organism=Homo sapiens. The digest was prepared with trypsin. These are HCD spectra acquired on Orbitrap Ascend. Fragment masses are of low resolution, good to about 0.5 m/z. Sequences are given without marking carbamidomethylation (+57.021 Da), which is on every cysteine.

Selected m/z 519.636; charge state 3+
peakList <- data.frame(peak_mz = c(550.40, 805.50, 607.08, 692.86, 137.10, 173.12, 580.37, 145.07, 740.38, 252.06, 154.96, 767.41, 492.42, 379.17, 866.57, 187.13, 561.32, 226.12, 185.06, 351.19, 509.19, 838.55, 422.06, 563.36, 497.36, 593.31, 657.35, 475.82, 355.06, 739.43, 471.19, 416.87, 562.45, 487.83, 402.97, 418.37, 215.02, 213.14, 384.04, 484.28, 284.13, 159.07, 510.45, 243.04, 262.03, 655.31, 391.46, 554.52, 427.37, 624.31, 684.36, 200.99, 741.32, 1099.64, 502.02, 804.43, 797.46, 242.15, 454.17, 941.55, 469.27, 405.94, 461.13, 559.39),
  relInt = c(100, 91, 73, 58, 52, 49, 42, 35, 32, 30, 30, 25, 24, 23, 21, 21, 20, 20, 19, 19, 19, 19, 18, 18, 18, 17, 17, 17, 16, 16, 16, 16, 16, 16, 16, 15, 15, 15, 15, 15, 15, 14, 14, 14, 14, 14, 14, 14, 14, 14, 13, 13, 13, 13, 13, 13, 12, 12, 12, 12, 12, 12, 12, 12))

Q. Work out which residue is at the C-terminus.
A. Lysine, symbol K.

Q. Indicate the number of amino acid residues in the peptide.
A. Number of residues: 15.

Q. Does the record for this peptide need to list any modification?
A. Yes. Modification(s): a heavy SILAC label on K8 and a heavy SILAC label on K15.

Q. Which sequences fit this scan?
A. ATATISAK[Label:13C(6)15N(2)]PQITNPK[Label:13C(6)15N(2)]
Estimated confidence: 99%

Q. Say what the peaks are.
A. {"y10++": 550.40, "y7": 805.50, "y11++": 607.08, "y13++": 692.86, "y1-H2O": 137.10, "b2": 173.12, "y5": 580.37, "a2": 145.07, "y2": 252.06, "b3-H2O": 226.12, "y5-NH3": 563.36, "y12++": 657.35, "y10": 1099.64, "y8": 941.55}

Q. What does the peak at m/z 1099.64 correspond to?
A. mz=1099.64; ion=y10; description=the last 10 residues (SAKPQITNPK), charge 1+

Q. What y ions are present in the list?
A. y2, y5, y7, y8, y10, y11, y12 and y13.

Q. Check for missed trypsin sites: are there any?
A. None were missed.